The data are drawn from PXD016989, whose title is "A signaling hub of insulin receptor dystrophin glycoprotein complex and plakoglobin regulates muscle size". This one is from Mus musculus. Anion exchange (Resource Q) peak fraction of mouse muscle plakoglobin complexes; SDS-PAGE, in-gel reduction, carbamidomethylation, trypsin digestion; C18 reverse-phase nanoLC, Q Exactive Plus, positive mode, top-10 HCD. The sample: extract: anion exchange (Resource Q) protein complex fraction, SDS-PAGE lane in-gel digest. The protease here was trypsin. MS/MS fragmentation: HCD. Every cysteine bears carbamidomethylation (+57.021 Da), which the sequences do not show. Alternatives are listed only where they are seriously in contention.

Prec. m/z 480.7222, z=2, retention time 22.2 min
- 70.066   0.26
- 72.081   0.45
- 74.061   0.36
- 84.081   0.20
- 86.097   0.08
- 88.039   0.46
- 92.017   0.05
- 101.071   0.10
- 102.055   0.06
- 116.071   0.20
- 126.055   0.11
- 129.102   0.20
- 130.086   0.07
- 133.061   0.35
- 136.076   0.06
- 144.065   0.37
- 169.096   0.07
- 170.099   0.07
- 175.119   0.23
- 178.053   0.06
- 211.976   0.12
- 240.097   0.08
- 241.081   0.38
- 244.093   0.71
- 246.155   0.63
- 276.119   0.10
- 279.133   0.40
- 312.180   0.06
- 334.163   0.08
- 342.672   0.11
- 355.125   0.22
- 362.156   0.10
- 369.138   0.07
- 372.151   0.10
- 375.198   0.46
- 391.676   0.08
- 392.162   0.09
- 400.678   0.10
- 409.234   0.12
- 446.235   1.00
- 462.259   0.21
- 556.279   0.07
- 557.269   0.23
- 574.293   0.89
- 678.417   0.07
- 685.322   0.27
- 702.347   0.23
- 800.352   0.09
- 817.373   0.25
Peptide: [Acetyl]-TDQQAEAR
Probability correct: 99%
Mods: acetylation on the N-terminus | Chemical formula: C37H61N13O17 | Theoretical neutral mass: 959.4308 Da | Explained intensity: 70% | Cleavages seen: 7 of 7 | Protein match: Troponin C, skeletal muscle (Tnnc2, P20801) | Residues: 2-9 | Organism: Mus musculus
Annotated peaks: [(74.061, "T immonium"), (88.039, "D immonium"), (101.071, "Q immonium"), (102.055, "E immonium"), (116.071, "a1"), (144.065, "b1"), (175.119, "y1"), (241.081, "b2-18"), (244.093, "int. DQ"), (246.155, "y2"), (279.133, "y5-17^2"), (342.672, "y6-18^2"), (369.138, "b3-18"), (372.151, "int. DQQ"), (375.198, "y3"), (400.678, "y7-17^2"), (446.235, "y4"), (556.279, "y5-18"), (557.269, "y5-17"), (574.293, "y5"), (685.322, "y6-17"), (702.347, "y6"), (800.352, "y7-17"), (817.373, "y7")]